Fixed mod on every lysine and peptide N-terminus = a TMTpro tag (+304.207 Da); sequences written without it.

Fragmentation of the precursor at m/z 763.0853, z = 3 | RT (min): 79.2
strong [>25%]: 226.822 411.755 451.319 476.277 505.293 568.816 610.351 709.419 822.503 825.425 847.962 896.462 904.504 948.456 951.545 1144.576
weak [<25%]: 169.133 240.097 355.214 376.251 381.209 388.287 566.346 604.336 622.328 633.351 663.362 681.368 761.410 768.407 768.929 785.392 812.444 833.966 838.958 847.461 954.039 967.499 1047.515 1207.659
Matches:
1. FSAVLEQGAIAAGSDDK, almost certain, 99%
PTMs: only the fixed ones
Formula: C88[13C]14H165N21[15N]4O33
Monoisotopic mass: 2286.2353 Da
Cleavages seen: 12 of 16
Precursor neutral mass: 2286.234 Da
Order not fixed by the main ion series: F1-A3, Q7-A9
Annotation: y1 451.319; y2 566.346; y3 681.368; y4 768.407; y5 825.425; y6 896.462; y7 967.499; b3 610.351; b4 709.419; b5 822.503; b6 951.545; b9 1207.659; y3-H2O 663.362
Probably mixed in: AEQQLDKDSAIVPVYYYVNAR (4+), giving b2 505.293; y5 622.328; b3 633.351; b4 761.410; y6 785.392; y7 948.456; y9 1144.576

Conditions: Digestion protease: trypsin. The experiment used Orbitrap Fusion Lumos as its mass spectrometer.